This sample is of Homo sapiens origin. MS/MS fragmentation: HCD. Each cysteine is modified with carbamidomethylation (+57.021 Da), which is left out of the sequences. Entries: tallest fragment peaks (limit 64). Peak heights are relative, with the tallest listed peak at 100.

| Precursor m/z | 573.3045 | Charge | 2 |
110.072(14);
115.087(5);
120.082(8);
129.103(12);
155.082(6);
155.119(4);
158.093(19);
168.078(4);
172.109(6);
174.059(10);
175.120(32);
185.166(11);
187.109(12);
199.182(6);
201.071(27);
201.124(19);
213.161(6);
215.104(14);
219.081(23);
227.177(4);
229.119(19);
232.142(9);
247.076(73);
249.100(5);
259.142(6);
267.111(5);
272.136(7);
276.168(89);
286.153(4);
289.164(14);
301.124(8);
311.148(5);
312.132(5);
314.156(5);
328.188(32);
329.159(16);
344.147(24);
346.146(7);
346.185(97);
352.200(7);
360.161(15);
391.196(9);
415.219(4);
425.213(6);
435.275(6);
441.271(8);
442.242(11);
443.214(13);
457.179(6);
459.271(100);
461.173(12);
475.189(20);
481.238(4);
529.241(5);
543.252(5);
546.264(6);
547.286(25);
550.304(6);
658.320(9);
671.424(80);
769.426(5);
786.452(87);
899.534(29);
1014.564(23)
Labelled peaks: y1 175.120 | y2 232.142 | y3 289.164 | y4 346.185 | y5 459.271 | y7 671.424 | y8 786.452 | y9 899.534 | y10 1014.564 | b2 247.076 | b3 360.161 | b4 475.189 | y1-NH3 158.093 | y3-NH3 272.136 | y4-NH3 329.159 | y5-NH3 442.242 | y8-NH3 769.426 | y9-H2O^2+ 441.271 | b4-H2O 457.179 | a2 219.081 | VI-CO internal 185.166 | DV-CO internal 187.109 | IL-CO internal 199.182 | DI-CO internal 201.124 | VI internal 213.161 | DV internal 215.104 | IL internal 227.177 | DI internal 229.119 | IDV internal 328.188 | DID internal 344.147 | DIDV internal 443.214
Suggested sequence: MDIDVILGGGR (prob. 0.99)
Mods: none | Molecular formula: C48H84N14O16S | Calculated mass: 1144.5910 Da | Mass error: +3.0 ppm | Backbone bonds with an ion: 9 of 10 | Residues the ladder does not order: V5-I6